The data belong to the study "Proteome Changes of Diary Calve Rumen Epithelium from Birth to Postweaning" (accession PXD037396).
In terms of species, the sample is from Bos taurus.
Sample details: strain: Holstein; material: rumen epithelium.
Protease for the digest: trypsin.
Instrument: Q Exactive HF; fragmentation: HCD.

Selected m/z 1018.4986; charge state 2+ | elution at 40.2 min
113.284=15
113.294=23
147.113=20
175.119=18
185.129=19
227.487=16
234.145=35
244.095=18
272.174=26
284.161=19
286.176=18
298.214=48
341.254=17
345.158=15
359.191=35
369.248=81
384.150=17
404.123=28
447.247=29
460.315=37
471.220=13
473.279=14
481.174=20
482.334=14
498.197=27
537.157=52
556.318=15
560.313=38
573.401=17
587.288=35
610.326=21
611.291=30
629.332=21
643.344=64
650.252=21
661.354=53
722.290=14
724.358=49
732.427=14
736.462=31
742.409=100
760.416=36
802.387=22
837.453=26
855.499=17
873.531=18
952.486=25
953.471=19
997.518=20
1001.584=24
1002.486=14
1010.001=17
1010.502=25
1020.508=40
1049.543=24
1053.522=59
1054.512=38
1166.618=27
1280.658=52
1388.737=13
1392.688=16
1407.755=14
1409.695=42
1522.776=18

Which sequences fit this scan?
#1 RDQNLENLTDINYNVSK (0.99)

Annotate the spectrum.
- y9, 1053.522
- y11, 1280.658
- y6, 724.358
- y12, 1409.695
- y2, 234.145
- y4, 447.247
- y10, 1166.618
- y7, 837.453
- p-NH3 2+ M+1, 1010.502
- y8, 952.486
- y5, 610.326
- y1, 147.113
- y13, 1522.776
- p-NH3 2+, 1010.001
- y12-NH3, 1392.688
- internal DQNL, 471.220

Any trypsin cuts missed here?
1, located after R1.

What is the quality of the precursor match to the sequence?
The calculated m/z equals 1018.5058; accordingly, the error equals -7.1 ppm.